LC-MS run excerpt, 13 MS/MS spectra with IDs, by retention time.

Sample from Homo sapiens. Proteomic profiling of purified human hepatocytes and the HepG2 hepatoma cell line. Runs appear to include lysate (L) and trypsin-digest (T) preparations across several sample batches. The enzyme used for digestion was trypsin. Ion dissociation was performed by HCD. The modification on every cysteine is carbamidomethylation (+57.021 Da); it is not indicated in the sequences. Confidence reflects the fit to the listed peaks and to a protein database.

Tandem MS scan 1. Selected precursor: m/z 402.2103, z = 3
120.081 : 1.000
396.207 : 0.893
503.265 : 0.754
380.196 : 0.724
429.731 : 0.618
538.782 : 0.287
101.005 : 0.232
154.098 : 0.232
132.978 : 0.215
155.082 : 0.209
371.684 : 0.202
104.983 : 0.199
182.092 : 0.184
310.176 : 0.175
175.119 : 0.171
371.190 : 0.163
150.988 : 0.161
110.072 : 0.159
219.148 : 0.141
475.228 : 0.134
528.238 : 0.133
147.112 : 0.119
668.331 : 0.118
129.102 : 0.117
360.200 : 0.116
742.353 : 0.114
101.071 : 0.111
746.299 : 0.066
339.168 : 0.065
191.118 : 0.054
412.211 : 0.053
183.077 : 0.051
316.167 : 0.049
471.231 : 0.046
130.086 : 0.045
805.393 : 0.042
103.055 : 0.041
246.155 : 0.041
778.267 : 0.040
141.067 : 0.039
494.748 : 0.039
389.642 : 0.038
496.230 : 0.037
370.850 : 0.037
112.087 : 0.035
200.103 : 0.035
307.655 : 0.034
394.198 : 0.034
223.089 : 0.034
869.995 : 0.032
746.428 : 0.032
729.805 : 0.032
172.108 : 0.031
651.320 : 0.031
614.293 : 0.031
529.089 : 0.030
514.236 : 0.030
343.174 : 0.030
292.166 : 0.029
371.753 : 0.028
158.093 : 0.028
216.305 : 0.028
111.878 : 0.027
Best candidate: QAFVQRDNAR - almost certain, 99%
Mods: none
Protein match: Electrogenic aspartate/glutamate antiporter SLC25A13, mitochondrial (SLC25A13, Q9UJS0)
Residues: 165-174
Peaks accounted for: 175.119 [y1]; 246.155 [y2]; 360.200 [y3]; 475.228 [y4]; 316.167 [y5^2]; 380.196 [y6^2]; 429.731 [y7^2]; 503.265 [y8^2]; 538.782 [y9^2]; 200.103 [b2]; 158.093 [y1-17]; 343.174 [y3-17]; 614.293 [y5-17]; 307.655 [y5-17^2]; 742.353 [y6-17]; 371.190 [y6-18^2]; 371.684 [y6-17^2]; 494.748 [y8-17^2]; 182.092 [b2-18]; 183.077 [b2-17]; 471.231 [b8-18^2]; 101.071 [a1]; 172.108 [a2]; 396.207 [precursor-18^3]; 514.236 [internal-QRDN]; 112.087 [imm(R-17)]; 120.081 [imm(F)]

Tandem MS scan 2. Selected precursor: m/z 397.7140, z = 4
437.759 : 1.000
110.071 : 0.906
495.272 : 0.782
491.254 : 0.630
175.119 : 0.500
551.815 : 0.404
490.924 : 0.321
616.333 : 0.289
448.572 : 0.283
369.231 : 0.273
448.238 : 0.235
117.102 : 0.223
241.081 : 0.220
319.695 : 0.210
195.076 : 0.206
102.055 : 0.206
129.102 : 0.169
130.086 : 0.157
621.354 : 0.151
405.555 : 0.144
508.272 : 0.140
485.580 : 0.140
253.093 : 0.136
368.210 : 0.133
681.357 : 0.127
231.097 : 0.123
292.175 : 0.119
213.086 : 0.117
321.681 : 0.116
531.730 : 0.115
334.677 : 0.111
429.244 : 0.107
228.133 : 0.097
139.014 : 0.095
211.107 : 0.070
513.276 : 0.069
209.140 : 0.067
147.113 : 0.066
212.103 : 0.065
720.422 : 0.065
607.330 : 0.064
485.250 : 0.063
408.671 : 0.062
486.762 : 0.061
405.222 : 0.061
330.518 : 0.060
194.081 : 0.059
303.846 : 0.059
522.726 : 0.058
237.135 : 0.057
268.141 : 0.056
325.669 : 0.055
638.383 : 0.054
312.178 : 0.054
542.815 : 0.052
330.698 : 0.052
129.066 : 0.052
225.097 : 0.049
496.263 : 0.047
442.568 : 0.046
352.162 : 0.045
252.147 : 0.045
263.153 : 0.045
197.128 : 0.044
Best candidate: VQEEIDHVIGRHR - almost certain, 99%
Mods: none
Protein match: Cytochrome P450 2C8 (CYP2C8, P10632)
Residues: 323-335
Peaks accounted for: 175.119 [y1]; 312.178 [y2]; 263.153 [y4^2]; 638.383 [y5]; 319.695 [y5^2]; 369.231 [y6^2]; 437.759 [y7^2]; 292.175 [y7^3]; 495.272 [y8^2]; 330.518 [y8^3]; 551.815 [y9^2]; 368.210 [y9^3]; 616.333 [y10^2]; 228.133 [b2]; 508.272 [y4-17]; 621.354 [y5-17]; 720.422 [y6-17]; 429.244 [y7-17^2]; 486.762 [y8-17^2]; 542.815 [y9-18^2]; 607.330 [y10-18^2]; 211.107 [b2-17]; 209.140 [internal-HV-28]; 225.097 [internal-DH-28]; 237.135 [internal-HV]; 253.093 [internal-DH]; 352.162 [internal-DHV]; 102.055 [imm(E)]; 110.071 [imm(H)]

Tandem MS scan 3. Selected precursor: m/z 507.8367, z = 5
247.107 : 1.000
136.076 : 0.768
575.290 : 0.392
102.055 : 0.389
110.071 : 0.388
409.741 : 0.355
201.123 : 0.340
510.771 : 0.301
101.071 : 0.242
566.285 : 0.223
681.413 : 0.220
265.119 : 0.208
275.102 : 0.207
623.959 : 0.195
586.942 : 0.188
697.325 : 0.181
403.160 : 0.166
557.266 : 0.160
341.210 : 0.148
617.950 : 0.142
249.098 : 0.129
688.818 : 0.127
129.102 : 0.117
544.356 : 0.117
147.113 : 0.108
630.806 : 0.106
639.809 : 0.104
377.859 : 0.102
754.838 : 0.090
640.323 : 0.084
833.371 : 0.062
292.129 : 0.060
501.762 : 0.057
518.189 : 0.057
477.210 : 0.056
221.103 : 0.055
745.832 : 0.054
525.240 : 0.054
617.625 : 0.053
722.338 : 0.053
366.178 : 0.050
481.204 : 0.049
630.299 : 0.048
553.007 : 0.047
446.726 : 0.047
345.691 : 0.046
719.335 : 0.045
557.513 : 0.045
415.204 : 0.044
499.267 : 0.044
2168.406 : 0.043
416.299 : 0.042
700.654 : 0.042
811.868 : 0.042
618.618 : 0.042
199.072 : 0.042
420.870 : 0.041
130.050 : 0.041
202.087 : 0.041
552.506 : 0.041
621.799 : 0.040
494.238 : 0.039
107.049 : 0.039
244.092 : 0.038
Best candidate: EYQDLQHLDN(deam)EESDHHQLRK - almost certain, 99%
Mods: deamidation on N10
Protein match: Asialoglycoprotein receptor 1 (ASGR1, P07306)
Residues: 4-23
Peaks accounted for: 147.113 [y1]; 416.299 [y3]; 544.356 [y4]; 681.413 [y5]; 341.210 [y5^2]; 409.741 [y6^2]; 510.771 [y8^2]; 575.290 [y9^2]; 639.809 [y10^2]; 697.325 [y11^2]; 754.838 [y12^2]; 586.942 [y14^3]; 129.102 [y1-18]; 501.762 [y8-18^2]; 566.285 [y9-18^2]; 630.806 [y10-18^2]; 688.818 [y11-17^2]; 745.832 [y12-18^2]; 275.102 [b2-18]; 403.160 [b3-18]; 518.189 [b4-18]; 102.055 [a1]; 265.119 [a2]; 244.092 [internal-QD]; 292.129 [internal-YQ]; 366.178 [internal-HLD]; 481.204 [internal-HLDN(deam)]; 494.238 [internal-DLQH]; 101.071 [imm(Q)]; 110.071 [imm(H)]; 136.076 [imm(Y)]

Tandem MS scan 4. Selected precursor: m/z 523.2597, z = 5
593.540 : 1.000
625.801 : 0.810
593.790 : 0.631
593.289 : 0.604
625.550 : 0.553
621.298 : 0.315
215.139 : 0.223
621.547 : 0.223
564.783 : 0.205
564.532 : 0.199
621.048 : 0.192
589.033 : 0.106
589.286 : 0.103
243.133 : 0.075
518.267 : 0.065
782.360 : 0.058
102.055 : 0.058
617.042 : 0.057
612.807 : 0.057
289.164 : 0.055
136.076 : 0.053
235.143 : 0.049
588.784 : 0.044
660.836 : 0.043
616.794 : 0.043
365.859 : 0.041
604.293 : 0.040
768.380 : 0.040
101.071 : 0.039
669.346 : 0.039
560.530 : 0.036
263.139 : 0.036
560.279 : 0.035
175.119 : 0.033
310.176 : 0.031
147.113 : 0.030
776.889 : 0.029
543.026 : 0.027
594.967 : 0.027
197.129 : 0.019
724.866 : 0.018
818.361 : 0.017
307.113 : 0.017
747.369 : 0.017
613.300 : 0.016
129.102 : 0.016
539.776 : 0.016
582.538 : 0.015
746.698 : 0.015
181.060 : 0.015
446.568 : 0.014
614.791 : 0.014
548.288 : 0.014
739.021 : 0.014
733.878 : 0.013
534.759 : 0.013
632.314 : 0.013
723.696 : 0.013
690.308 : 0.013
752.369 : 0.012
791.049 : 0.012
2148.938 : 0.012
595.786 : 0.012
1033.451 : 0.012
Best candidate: LEDSTRETQSQLETERSRYQR - highly likely, 90%
Mods: none
Protein match: Desmoplakin (DSP, P15924)
Residues: 1917-1937
Peaks accounted for: 175.119 [y1]; 289.164 [y6^3]; 548.288 [y8^2]; 365.859 [y8^3]; 612.807 [y9^2]; 669.346 [y10^2]; 446.568 [y10^3]; 776.889 [y12^2]; 518.267 [y12^3]; 752.369 [y18^3]; 243.133 [b2]; 539.776 [y8-17^2]; 604.293 [y9-17^2]; 660.836 [y10-17^2]; 724.866 [y11-17^2]; 768.380 [y12-17^2]; 215.139 [a2]; 101.071 [imm(Q)]; 102.055 [imm(E)]; 136.076 [imm(Y)]

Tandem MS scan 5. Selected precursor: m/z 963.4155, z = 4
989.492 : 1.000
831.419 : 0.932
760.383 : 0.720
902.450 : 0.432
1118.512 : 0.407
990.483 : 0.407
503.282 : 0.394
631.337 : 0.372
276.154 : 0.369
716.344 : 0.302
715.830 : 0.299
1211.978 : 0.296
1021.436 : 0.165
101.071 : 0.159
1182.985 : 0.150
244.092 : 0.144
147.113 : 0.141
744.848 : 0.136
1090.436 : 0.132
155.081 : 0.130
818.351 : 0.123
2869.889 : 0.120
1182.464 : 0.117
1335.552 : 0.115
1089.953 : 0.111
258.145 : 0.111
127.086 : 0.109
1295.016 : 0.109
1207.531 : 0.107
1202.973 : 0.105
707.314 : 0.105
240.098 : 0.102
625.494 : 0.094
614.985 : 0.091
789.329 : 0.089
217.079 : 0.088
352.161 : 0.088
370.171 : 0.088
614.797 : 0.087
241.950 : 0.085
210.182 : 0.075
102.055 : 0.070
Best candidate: ETPWHGQGQGQDQDQDQDQGQGPSQESAAEQGAVEK - highly likely, 90%
Mods: none
Protein match: Synaptophysin-like protein 2 (SYPL2, Q5VXT5)
Residues: 236-271
Peaks accounted for: 147.113 [y1]; 276.154 [y2]; 503.282 [y5]; 631.337 [y6]; 760.383 [y7]; 831.419 [y8]; 902.450 [y9]; 989.492 [y10]; 1118.512 [y11]; 715.830 [y14^2]; 1207.531 [y34^3]; 1021.436 [b9]; 1089.953 [b19^2]; 1182.464 [b21^2]; 258.145 [y2-18]; 614.797 [y12-18^2]; 707.314 [y14-17^2]; 818.351 [b7-18]; 102.055 [a1]; 127.086 [internal-GP-28]; 155.081 [internal-GP]; 217.079 [internal-ES]; 244.092 [internal-QD]; 370.171 [internal-QGPS]; 101.071 [imm(Q)]

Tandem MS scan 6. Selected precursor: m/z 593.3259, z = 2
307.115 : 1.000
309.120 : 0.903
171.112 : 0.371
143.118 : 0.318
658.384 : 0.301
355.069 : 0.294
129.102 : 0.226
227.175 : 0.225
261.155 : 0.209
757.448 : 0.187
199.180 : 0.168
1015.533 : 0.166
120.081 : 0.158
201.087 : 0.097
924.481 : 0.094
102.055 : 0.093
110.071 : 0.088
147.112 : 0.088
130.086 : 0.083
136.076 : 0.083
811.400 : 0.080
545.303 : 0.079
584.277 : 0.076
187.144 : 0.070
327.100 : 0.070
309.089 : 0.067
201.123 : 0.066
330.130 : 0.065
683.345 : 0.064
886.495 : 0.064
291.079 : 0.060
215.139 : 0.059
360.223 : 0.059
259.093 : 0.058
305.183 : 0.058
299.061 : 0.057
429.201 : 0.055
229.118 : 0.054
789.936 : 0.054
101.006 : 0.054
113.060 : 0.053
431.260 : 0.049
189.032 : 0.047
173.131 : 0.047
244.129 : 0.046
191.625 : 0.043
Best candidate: VAEQ(deam)VLNAVNK - almost certain, 99%
Mods: deamidation on Q4
Protein match: Retinoid-inducible serine carboxypeptidase (SCPEP1, Q9HB40)
Residues: 233-243
Peaks accounted for: 147.112 [y1]; 261.155 [y2]; 360.223 [y3]; 431.260 [y4]; 545.303 [y5]; 658.384 [y6]; 757.448 [y7]; 886.495 [y8]; 1015.533 [y9]; 171.112 [b2]; 429.201 [b4]; 129.102 [y1-18]; 130.086 [y1-17]; 244.129 [y2-17]; 143.118 [a2]; 330.130 [internal-AEQ(deam)]; 102.055 [imm(E)]

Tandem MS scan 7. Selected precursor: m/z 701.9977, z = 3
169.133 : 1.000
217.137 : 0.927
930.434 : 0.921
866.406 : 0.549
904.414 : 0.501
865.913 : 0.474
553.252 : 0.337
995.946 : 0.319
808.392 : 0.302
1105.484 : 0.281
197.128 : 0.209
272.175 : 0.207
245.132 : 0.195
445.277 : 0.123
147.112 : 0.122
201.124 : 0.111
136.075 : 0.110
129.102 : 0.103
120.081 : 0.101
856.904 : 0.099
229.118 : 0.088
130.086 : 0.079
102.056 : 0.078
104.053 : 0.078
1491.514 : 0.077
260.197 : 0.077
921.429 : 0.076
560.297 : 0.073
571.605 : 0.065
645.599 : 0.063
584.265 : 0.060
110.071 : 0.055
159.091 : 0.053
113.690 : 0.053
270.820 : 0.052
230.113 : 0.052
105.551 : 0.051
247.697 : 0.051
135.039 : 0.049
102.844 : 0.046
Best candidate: IMEN(deam)GQERVEVEEDGQLK - highly likely, 90%
Mods: deamidation on N4
Protein match: DnaJ homolog subfamily B member 2 (DNAJB2, P25686)
Residues: 184-201
Peaks accounted for: 147.112 [y1]; 260.197 [y2]; 445.277 [y4]; 560.297 [y5]; 808.392 [y14^2]; 865.913 [y15^2]; 930.434 [y16^2]; 995.946 [y17^2]; 245.132 [b2]; 129.102 [y1-18]; 130.086 [y1-17]; 856.904 [y15-18^2]; 921.429 [y16-18^2]; 217.137 [a2]; 201.124 [internal-VE-28]; 229.118 [internal-VE]; 102.056 [imm(E)]; 104.053 [imm(M)]

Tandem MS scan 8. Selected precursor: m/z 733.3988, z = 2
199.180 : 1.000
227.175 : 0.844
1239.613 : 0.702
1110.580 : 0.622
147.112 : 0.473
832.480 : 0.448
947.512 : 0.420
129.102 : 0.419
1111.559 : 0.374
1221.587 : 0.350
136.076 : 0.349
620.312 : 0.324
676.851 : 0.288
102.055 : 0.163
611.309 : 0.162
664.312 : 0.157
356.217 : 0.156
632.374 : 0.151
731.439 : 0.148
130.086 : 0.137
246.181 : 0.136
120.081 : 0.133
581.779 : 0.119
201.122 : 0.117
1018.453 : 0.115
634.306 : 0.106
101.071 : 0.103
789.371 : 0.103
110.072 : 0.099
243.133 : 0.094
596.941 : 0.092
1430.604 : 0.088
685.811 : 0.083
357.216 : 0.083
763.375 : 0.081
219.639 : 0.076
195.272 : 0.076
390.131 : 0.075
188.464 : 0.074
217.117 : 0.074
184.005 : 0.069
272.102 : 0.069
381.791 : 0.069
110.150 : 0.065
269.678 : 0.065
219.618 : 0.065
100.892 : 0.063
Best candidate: LLEYDTVTREVK - almost certain, 99%
Mods: none
Protein match: Adipocyte plasma membrane-associated protein (APMAP, Q9HDC9)
Residues: 239-250
Peaks accounted for: 147.112 [y1]; 246.181 [y2]; 632.374 [y5]; 731.439 [y6]; 832.480 [y7]; 947.512 [y8]; 1110.580 [y9]; 1239.613 [y10]; 620.312 [y10^2]; 676.851 [y11^2]; 227.175 [b2]; 356.217 [b3]; 634.306 [b5]; 129.102 [y1-18]; 130.086 [y1-17]; 357.216 [y3-18]; 611.309 [y10-18^2]; 199.180 [a2]; 201.122 [internal-TV]; 243.133 [internal-LE]; 102.055 [imm(E)]; 136.076 [imm(Y)]

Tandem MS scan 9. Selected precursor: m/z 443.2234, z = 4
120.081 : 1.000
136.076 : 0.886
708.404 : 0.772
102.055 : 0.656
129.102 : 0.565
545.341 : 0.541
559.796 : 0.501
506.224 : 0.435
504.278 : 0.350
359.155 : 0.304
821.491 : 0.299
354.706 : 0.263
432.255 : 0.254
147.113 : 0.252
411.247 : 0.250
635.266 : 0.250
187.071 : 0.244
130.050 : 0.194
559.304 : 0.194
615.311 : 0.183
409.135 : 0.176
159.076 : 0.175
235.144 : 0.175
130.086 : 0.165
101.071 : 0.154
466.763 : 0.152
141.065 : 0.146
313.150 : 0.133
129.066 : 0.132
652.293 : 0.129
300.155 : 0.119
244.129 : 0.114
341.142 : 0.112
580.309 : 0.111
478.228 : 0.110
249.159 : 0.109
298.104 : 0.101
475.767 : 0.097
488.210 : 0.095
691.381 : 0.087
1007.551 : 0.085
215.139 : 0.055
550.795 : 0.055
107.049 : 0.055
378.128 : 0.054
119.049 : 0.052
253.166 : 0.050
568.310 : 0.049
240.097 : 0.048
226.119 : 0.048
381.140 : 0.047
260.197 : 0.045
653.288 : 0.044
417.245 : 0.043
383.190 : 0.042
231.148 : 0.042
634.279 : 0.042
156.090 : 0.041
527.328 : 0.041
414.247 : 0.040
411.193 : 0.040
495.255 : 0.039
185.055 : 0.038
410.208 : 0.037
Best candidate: KN(deam)DFEQGELYLREK - almost certain, 99%
Mods: deamidation on N2
Protein match: Serine beta-lactamase-like protein LACTB, mitochondrial (LACTB, P83111)
Residues: 284-297
Peaks accounted for: 147.113 [y1]; 432.255 [y3]; 545.341 [y4]; 708.404 [y5]; 354.706 [y5^2]; 821.491 [y6]; 411.247 [y6^2]; 475.767 [y7^2]; 1007.551 [y8]; 504.278 [y8^2]; 568.310 [y9^2]; 244.129 [b2]; 359.155 [b3]; 506.224 [b4]; 635.266 [b5]; 129.102 [y1-18]; 130.086 [y1-17]; 414.247 [y3-18]; 527.328 [y4-18]; 691.381 [y5-17]; 466.763 [y7-18^2]; 559.304 [y9-18^2]; 559.796 [y9-17^2]; 226.119 [b2-18]; 341.142 [b3-18]; 488.210 [b4-18]; 478.228 [a4]; 159.076 [internal-GE-28]; 187.071 [internal-GE]; 300.155 [internal-GEL]; 378.128 [internal-N(deam)DF]; 101.071 [imm(Q)]; 102.055 [imm(E)]; 120.081 [imm(F)]; 136.076 [imm(Y)]

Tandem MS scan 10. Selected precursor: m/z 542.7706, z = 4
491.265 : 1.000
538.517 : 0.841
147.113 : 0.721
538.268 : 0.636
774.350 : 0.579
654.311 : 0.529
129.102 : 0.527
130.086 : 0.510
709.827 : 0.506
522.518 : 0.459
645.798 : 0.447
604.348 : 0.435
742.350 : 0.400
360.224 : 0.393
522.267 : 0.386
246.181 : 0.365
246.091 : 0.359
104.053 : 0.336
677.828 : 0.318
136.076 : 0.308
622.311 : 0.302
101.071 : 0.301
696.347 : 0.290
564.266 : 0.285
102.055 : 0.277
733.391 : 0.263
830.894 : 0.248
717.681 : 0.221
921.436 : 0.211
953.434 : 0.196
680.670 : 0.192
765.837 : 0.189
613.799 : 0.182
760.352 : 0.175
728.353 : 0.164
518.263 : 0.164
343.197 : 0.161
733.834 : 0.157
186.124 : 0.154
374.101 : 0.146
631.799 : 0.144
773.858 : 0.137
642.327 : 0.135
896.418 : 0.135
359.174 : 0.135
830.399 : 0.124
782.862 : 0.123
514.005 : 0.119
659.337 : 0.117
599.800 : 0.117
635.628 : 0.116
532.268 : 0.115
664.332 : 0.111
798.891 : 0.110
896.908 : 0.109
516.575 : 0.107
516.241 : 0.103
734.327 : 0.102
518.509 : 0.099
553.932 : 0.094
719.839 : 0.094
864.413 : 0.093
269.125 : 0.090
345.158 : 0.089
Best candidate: QDM(ox)ARQLREYQELMNVK - almost certain, 99%
Mods: oxidation on M3
Protein match: Keratin, type II cytoskeletal 8 (KRT8, P05787)
Residues: 365-381
Peaks accounted for: 147.113 [y1]; 246.181 [y2]; 360.224 [y3]; 491.265 [y4]; 604.348 [y5]; 733.391 [y6]; 642.327 [y15^3]; 680.670 [y16^3]; 654.311 [b10^2]; 782.862 [b12^2]; 129.102 [y1-18]; 130.086 [y1-17]; 343.197 [y3-17]; 374.101 [b3-17]; 564.266 [b9-17^2]; 645.798 [b10-17^2]; 709.827 [b11-17^2]; 773.858 [b12-18^2]; 774.350 [b12-17^2]; 830.399 [b13-18^2]; 830.894 [b13-17^2]; 896.418 [b14-17^2]; 953.434 [b15-17^2]; 101.071 [a1]; 538.268 [precursor-18^4]; 538.517 [precursor-17^4]; 246.091 [internal-MN]; 345.158 [internal-MNV]; 359.174 [internal-LMN]; 102.055 [imm(E)]; 104.053 [imm(M)]; 136.076 [imm(Y)]

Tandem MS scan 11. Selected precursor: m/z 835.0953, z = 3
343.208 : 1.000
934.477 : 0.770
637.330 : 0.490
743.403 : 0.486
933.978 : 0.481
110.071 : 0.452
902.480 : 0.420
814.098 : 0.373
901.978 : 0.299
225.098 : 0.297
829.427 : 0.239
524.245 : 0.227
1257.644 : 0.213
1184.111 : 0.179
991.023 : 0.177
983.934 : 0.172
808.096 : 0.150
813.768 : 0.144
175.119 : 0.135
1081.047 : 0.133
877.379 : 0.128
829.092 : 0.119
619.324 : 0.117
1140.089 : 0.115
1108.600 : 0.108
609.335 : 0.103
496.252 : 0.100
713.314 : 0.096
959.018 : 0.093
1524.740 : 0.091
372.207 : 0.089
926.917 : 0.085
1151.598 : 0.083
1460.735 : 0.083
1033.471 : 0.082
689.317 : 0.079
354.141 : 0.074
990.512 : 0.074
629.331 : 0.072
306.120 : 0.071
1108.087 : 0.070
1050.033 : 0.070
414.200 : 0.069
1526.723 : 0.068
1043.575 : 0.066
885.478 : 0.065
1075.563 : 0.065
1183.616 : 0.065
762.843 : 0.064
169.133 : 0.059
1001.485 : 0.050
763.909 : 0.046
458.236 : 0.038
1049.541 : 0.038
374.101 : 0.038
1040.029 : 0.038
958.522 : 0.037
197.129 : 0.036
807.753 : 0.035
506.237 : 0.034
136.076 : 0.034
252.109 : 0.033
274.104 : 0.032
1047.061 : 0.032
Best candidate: HSEGLLPVITPM(ox)AGNQRVEDPAR - highly likely, 90%
Mods: oxidation on M12
Protein match: Sodium-coupled neutral amino acid transporter 3 (SLC38A3, Q99624)
Residues: 18-40
Peaks accounted for: 175.119 [y1]; 343.208 [y3]; 458.236 [y4]; 933.978 [y17^2]; 990.512 [y18^2]; 1047.061 [y19^2]; 1075.563 [y20^2]; 1140.089 [y21^2]; 1183.616 [y22^2]; 225.098 [b2]; 354.141 [b3]; 524.245 [b5]; 637.330 [b6]; 1081.047 [b20^2]; 901.978 [y17-64^2]; 958.522 [y18-64^2]; 1043.575 [y20-64^2]; 1108.087 [y21-64^2]; 506.237 [b5-18]; 619.324 [b6-18]; 496.252 [a5]; 609.335 [a6]; 829.092 [precursor-18^3]; 829.427 [precursor-17^3]; 169.133 [internal-PV-28]; 197.129 [internal-PV]; 274.104 [internal-SEG]; 110.071 [imm(H)]; 902.480 [y17-64^2+i]; 934.477 [y17^2+i]; 1184.111 [y22^2+i]

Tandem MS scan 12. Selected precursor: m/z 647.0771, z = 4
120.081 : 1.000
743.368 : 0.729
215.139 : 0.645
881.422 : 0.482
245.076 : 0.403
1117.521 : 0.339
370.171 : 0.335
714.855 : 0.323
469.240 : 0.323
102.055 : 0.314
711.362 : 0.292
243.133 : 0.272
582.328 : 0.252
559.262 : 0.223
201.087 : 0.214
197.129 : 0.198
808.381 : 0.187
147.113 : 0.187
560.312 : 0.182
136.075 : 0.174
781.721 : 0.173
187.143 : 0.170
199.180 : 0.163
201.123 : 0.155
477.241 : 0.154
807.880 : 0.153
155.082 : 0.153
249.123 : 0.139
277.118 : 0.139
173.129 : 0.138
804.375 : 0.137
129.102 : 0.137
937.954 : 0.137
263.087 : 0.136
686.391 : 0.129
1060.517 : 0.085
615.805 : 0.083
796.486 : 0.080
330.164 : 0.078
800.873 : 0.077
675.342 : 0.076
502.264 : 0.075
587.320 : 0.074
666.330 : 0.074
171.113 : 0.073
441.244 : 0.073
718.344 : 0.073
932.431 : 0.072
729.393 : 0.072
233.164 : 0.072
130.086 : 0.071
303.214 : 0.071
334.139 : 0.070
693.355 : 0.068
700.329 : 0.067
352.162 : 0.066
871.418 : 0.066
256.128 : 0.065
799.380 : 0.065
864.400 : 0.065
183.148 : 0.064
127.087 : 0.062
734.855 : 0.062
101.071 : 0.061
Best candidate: ELPGSQVIFEGPTLGQQEDQERK - almost certain, 99%
Mods: none
Protein match: Na(+)/citrate cotransporter (SLC13A5, Q86YT5)
Residues: 180-202
Peaks accounted for: 147.113 [y1]; 303.214 [y2]; 560.312 [y4]; 675.342 [y5]; 804.375 [y6]; 932.431 [y7]; 1060.517 [y8]; 1117.521 [y9]; 559.262 [y9^2]; 615.805 [y10^2]; 666.330 [y11^2]; 714.855 [y12^2]; 743.368 [y13^2]; 807.880 [y14^2]; 881.422 [y15^2]; 937.954 [y16^2]; 781.721 [y21^3]; 243.133 [b2]; 711.362 [b7]; 129.102 [y1-18]; 130.086 [y1-17]; 734.855 [y13-17^2]; 799.380 [y14-17^2]; 693.355 [b7-18]; 102.055 [a1]; 215.139 [a2]; 127.087 [internal-PG-28]; 155.082 [internal-PG]; 171.113 [internal-LG]; 245.076 [internal-ED]; 249.123 [internal-FE-28]; 256.128 [internal-GPT]; 277.118 [internal-FE]; 334.139 [internal-FEG]; 370.171 [internal-PGSQ]; 469.240 [internal-PGSQV]; 101.071 [imm(Q)]; 120.081 [imm(F)]; 808.381 [y14^2+i]

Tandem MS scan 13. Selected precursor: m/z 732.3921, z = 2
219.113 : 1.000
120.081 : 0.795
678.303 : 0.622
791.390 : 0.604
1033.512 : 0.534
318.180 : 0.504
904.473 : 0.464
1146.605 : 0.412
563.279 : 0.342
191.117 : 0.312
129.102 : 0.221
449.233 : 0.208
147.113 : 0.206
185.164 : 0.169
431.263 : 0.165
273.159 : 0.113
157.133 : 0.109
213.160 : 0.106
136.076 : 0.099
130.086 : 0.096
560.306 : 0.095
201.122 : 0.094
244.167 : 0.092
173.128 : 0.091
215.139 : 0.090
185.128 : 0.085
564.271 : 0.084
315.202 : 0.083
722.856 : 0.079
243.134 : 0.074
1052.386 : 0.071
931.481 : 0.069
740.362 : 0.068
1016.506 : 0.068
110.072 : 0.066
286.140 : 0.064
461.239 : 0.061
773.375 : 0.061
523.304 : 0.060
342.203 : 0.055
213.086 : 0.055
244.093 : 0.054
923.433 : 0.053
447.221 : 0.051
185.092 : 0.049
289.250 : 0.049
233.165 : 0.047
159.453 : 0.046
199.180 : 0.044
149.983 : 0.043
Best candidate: FAVLEILN(deam)NSSQK - highly likely, 90%; or FAVLEILNN(deam)SSQK - less likely, 10%
Mods: deamidation on N8
Protein match: Clarin-3 (CLRN3, Q8NCR9)
Residues: 75-87
Peaks accounted for (first sequence): 147.113 [y1]; 449.233 [y4]; 563.279 [y5]; 678.303 [y6]; 791.390 [y7]; 904.473 [y8]; 1033.512 [y9]; 1146.605 [y10]; 219.113 [b2]; 318.180 [b3]; 431.263 [b4]; 560.306 [b5]; 129.102 [y1-18]; 130.086 [y1-17]; 773.375 [y7-18]; 191.117 [a2]; 185.164 [internal-VL-28]; 213.160 [internal-VL]; 215.139 [internal-LE-28]; 243.134 [internal-LE]; 342.203 [internal-VLE]; 120.081 [imm(F)]